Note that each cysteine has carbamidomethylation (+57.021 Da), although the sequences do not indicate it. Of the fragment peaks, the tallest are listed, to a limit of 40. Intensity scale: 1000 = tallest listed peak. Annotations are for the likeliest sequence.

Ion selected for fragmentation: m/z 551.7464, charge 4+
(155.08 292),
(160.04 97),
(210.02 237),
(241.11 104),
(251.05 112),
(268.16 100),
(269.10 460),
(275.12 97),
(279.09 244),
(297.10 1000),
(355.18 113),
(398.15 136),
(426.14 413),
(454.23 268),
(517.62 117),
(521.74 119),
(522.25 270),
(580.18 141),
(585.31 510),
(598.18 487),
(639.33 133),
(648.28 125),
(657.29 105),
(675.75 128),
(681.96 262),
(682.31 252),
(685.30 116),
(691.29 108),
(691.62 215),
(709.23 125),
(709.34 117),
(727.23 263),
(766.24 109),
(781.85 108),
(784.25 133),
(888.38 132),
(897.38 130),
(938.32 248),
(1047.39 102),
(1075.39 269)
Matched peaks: 682.31 -> y20 3+ | 160.04 -> b1 +[+27.9949]-M | 297.10 -> b2 +H | 426.14 -> b3 +E | 598.18 -> b5 +GD | 727.23 -> b6 +E | 784.25 -> b7 +G | 938.32 -> b9 +PG | 1075.39 -> b10 +H | 709.34 -> y8-H2O | 279.09 -> b2-H2O | 580.18 -> b5-H2O | 766.24 -> b7-H2O | 269.10 -> a2 | 398.15 -> a3 | 1047.39 -> a10 | 155.08 -> internal GP | 268.16 -> internal PGL | 275.12 -> internal HH
Match: [+27.9949]-MHEGDEGPGHHHKPGLGEGTP
Certainty: about even, 40%

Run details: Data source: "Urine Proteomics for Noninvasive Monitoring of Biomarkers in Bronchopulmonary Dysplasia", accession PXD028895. Sample: Homo sapiens. The sample: material: urine; time: within 72 hours of birth; extract: MStern Blotting tryptic digest. Protease used: trypsin. Setup: Q Exactive, HCD.